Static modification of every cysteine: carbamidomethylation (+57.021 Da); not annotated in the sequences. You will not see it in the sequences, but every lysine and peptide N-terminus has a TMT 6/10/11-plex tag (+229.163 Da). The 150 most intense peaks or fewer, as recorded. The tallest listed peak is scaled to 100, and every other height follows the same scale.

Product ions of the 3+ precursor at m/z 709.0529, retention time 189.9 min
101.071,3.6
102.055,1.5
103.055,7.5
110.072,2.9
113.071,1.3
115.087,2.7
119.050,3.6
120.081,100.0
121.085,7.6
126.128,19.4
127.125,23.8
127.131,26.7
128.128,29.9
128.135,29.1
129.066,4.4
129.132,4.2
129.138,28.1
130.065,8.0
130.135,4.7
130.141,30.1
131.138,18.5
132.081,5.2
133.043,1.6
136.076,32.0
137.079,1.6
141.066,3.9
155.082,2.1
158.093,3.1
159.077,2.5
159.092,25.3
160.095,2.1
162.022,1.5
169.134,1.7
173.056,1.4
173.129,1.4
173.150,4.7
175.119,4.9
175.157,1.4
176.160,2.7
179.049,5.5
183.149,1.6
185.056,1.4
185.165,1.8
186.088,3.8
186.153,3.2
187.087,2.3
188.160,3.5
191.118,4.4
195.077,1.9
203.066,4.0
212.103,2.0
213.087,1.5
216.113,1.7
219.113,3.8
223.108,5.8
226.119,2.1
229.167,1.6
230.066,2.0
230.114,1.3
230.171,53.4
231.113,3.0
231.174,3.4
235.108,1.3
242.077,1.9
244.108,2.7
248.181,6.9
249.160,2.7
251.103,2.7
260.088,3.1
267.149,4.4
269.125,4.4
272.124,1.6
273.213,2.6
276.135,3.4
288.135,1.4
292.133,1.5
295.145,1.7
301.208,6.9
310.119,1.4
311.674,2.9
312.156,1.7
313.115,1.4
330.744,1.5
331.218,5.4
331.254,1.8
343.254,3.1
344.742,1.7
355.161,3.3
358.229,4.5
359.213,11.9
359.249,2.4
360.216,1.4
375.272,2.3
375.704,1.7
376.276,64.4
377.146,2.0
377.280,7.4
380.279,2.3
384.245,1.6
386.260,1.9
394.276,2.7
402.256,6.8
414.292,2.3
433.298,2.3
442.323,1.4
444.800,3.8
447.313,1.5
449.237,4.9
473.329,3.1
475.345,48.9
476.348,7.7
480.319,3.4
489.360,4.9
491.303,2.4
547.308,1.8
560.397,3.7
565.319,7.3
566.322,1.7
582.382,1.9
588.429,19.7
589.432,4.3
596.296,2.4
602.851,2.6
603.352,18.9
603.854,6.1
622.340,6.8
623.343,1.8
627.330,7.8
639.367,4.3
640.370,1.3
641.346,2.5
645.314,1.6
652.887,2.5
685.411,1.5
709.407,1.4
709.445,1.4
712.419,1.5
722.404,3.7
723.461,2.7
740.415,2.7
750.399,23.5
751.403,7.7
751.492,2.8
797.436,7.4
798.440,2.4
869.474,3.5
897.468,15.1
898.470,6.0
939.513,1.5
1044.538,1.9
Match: ATYGQFFAGDSYIVK
Estimated probability: 99%
Formula: C95[13C]8H151N19[15N]2O27 | Mass error: +3.4 ppm | Matched intensity: 70% | Taxon: Emiliania huxleyi | Neutral mass: 2124.137 Da
Ions assigned: [(101.07, "imm. Q"), (120.08, "imm. F"), (121.09, "imm. F 13C"), (126.13, "tag reporter"), (127.13, "tag reporter"), (127.13, "tag reporter"), (128.13, "tag reporter"), (128.14, "tag reporter"), (129.07, "int(AG)"), (129.13, "tag reporter"), (129.14, "tag reporter"), (130.14, "tag reporter"), (130.14, "tag reporter"), (131.14, "tag reporter"), (136.08, "imm. Y"), (137.08, "imm. Y 13C"), (158.09, "int(GQ-28)"), (173.06, "int(GD)"), (185.06, "int(DS-18)"), (186.09, "int(GQ)"), (191.12, "int(FA-28)"), (203.07, "int(DS)"), (219.11, "int(FA)"), (223.11, "int(SY-28)"), (230.17, "intact tag"), (231.17, "intact tag 13C"), (242.08, "int(GDS-18)"), (251.10, "int(SY)"), (260.09, "int(GDS)"), (267.15, "int(FF-28)"), (273.21, "a_1"), (276.14, "int(QF)"), (295.15, "int(FF)"), (301.21, "b_1"), (359.25, "y_1-17"), (376.28, "y_1"), (377.28, "y_1 13C"), (384.25, "b_2-18"), (402.26, "b_2"), (475.35, "y_2"), (476.35, "y_2 13C"), (547.31, "b_3-18"), (565.32, "b_3"), (566.32, "b_3 13C"), (588.43, "y_3"), (589.43, "y_3 13C"), (622.34, "b_4"), (623.34, "b_4 13C"), (722.40, "a_5"), (750.40, "b_5"), (751.40, "b_5 13C"), (751.49, "y_4"), (869.47, "a_6"), (897.47, "b_6"), (898.47, "b_6 13C"), (1044.54, "b_7")]

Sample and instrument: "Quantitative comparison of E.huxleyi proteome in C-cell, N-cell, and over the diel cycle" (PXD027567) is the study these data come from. Source species: Emiliania huxleyi. Proteins were cut into peptides with trypsin. Instrument: Q Exactive HF, HCD.